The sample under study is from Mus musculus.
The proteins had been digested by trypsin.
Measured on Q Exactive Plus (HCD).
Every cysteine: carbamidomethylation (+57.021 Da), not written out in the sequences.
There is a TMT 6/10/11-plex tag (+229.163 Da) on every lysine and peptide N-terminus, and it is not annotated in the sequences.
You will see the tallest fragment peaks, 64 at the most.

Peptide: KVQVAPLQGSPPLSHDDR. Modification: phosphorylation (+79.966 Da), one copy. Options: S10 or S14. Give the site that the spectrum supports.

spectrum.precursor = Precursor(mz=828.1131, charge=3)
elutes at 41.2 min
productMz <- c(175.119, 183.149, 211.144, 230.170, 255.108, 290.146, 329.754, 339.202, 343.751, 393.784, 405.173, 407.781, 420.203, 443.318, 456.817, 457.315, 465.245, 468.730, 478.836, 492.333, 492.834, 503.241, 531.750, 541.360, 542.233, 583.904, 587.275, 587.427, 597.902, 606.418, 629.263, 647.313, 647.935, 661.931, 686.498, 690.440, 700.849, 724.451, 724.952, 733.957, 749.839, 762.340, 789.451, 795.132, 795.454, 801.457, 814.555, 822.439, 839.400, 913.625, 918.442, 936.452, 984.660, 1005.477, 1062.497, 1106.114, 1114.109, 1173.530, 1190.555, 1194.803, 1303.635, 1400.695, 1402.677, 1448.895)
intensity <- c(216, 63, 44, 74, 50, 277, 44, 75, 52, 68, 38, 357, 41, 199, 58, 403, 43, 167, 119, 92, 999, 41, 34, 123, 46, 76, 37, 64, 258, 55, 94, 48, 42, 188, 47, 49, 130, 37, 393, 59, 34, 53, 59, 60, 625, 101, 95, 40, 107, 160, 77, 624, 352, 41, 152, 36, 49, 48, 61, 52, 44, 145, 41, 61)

KVQVAPLQGS(+79.97)PPLSHDDR, modified at S10. y8(2+) at 468.730, y7 at 839.400 and y8 at 936.452 will fit S10 but will not fit S14.

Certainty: firm
Fragment annotation: 492.834 b5(2+) | 795.454 p-H3PO4(3+) | 936.452 y8 | 457.315 b4(2+) | 724.952 b10-H3PO4(2+) | 407.781 b3(2+) | 984.660 b5 | 290.146 y2 | 597.902 b7(2+) | 175.119 y1 | 661.931 b8(2+) | 468.730 y8(2+) | 913.625 b4 | 1062.497 y10-H3PO4 | 1400.695 y13-H3PO4 | 700.849 y13-H3PO4(2+) | 541.360 b6(2+) | 839.400 y7 | 814.555 b3 | 629.263 y5 | 918.442 y8-H2O | 339.202 int. PLQ | 230.170 whole tag | 587.427 b1 | 183.149 int. PL-CO | 1448.895 b10-H3PO4 | 1190.555 y11-H3PO4 | 343.751 b2(2+) | 1194.803 b7 | 690.440 b9(2+) | 647.313 int. PPLSHD | 686.498 b2 | 542.233 y4 | 211.144 int. PL | 1303.635 y12-H3PO4 | 503.241 y9-H3PO4(2+) | 1005.477 y9-H3PO4 | 420.203 y7(2+) | 822.439 p-NH3(3+) | 405.173 y3 | 749.839 y13(2+) | 531.750 y10-H3PO4(2+)